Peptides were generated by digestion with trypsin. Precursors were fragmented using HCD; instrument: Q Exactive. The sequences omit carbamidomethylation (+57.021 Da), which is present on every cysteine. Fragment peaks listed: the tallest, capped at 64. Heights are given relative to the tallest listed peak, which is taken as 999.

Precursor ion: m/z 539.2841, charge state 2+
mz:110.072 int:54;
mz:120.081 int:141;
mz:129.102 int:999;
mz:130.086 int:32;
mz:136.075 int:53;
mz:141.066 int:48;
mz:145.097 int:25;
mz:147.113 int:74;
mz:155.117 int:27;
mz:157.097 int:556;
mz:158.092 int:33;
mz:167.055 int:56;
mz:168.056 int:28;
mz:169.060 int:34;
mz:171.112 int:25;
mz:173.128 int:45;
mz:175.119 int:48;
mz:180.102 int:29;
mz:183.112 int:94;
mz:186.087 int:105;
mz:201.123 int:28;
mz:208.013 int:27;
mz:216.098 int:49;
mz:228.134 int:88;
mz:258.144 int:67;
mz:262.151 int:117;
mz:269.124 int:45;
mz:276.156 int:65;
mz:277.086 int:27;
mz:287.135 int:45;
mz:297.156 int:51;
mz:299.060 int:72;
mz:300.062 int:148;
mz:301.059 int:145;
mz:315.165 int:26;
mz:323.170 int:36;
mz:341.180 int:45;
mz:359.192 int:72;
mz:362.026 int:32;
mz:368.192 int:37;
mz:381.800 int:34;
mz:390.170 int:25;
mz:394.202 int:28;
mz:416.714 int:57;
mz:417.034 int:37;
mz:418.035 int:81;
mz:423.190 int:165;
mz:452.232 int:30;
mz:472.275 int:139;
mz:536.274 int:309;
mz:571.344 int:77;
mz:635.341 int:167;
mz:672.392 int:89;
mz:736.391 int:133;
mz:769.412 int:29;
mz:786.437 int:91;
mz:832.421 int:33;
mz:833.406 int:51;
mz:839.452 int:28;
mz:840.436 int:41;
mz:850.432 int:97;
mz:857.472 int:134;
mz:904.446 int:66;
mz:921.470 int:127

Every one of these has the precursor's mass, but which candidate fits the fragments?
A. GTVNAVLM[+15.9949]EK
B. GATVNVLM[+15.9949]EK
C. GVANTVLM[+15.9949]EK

The answer is GVANTVLM[+15.9949]EK, option C. Matched fragment ions of the b and y series: 6 for A, 5 for B and 10 for C.

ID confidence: 0.99
Identified fragments: 129.102 a2, 130.086 y1-NH3, 147.113 y1, 157.097 b2, 158.092 int(AN-CO), 171.112 int(VA), 173.128 int(TV-CO), 183.112 int(TV-H2O), 186.087 int(AN), 201.123 int(TV), 216.098 int(NT), 228.134 b3, 258.144 y2-H2O, 269.124 int(ANT-H2O), 276.156 y2, 277.086 int(M[+15.9949]E), 287.135 int(ANT), 297.156 int(NTV-H2O), 315.165 int(NTV), 359.192 y3-CH4SO, 390.170 int(LM[+15.9949]E), 416.714 y7-H2O(2+), 423.190 y3, 452.232 y8-H2O(2+), 472.275 y4-CH4SO, 536.274 y4, 571.344 y5-CH4SO, 635.341 y5, 672.392 y6-CH4SO, 736.391 y6, 786.437 y7-CH4SO, 832.421 y7-H2O, 833.406 y7-NH3, 850.432 y7, 857.472 y8-CH4SO, 904.446 y8-NH3, 921.470 y8